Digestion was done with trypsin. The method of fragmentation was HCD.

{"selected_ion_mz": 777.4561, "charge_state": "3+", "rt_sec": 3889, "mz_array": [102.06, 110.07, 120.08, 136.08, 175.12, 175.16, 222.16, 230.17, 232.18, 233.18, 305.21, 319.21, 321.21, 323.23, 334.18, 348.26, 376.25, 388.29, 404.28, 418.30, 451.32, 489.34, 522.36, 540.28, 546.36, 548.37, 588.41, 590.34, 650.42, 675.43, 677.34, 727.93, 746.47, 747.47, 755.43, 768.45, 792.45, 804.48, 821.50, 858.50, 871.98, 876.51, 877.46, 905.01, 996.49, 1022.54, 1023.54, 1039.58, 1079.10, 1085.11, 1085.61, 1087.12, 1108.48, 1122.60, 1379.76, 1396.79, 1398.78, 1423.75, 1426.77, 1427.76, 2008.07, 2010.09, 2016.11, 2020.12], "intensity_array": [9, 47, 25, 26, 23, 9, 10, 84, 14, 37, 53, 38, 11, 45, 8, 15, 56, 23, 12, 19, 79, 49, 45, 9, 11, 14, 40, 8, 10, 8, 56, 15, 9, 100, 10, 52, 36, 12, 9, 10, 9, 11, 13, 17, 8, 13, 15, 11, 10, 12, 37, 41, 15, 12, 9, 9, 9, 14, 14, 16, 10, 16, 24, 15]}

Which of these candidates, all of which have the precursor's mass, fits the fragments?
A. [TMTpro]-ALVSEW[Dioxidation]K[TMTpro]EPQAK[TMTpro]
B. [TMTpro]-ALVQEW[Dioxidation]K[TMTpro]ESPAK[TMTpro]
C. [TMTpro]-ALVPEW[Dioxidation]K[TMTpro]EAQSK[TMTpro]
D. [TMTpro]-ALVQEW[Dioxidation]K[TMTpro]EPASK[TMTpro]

Chosen: A ([TMTpro]-ALVSEW[Dioxidation]K[TMTpro]EPQAK[TMTpro]).

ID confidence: probable, 90%
Peaks accounted for:
* 102.06 = E immonium
* 305.21 = intact tag
* 348.26 = a1
* 376.25 = b1
* 451.32 = y1
* 489.34 = b2
* 522.36 = y2
* 588.41 = b3
* 650.42 = y3
* 675.43 = b4
* 727.93 = b7++
* 747.47 = y4
* 755.43 = y7-NH3++
* 792.45 = b8++
* 804.48 = b5
* 858.50 = y5-H2O
* 871.98 = y9++
* 876.51 = y5
* 905.01 = b10++
* 1022.54 = b6
* 1023.54 = b6 13C